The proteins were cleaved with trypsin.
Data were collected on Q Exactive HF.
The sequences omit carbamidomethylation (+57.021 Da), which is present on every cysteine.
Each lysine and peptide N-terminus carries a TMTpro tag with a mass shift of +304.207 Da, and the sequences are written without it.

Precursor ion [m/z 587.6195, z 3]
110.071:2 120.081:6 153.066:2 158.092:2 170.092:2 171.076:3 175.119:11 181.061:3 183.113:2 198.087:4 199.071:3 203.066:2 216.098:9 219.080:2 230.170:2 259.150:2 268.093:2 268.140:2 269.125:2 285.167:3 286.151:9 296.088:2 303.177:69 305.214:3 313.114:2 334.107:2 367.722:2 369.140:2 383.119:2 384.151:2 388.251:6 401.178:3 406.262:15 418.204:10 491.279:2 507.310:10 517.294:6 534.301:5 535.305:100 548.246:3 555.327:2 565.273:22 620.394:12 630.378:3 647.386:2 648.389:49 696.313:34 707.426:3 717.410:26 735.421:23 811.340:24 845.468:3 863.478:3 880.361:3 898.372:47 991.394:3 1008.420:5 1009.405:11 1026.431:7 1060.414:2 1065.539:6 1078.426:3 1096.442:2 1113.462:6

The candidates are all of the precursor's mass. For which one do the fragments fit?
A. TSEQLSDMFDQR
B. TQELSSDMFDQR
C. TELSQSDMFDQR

TELSQSDMFDQR, labeled C. Matching b and y ions: 10 for A, 10 for B and 15 for C.

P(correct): 0.99
Fragment ions:
175.119	y1
303.177	y2
418.204	y3
565.273	y4
696.313	y5
811.340	y6
898.372	y7
1026.431	y8
1113.462	y9
406.262	b1
535.305	b2
648.389	b3
735.421	b4
863.478	b5
1065.539	b7
158.092	y1-NH3
285.167	y2-H2O
286.151	y2-NH3
401.178	y3-NH3
548.246	y4-NH3
880.361	y7-H2O
1008.420	y8-H2O
1009.405	y8-NH3
1096.442	y9-NH3
517.294	b2-H2O
630.378	b3-H2O
717.410	b4-H2O
845.468	b5-H2O
507.310	a2
620.394	a3
707.426	a4
198.087	internal SQ-H2O
203.066	internal SD
216.098	internal SQ
334.107	internal SDM
120.081	F immonium
305.214	tag ion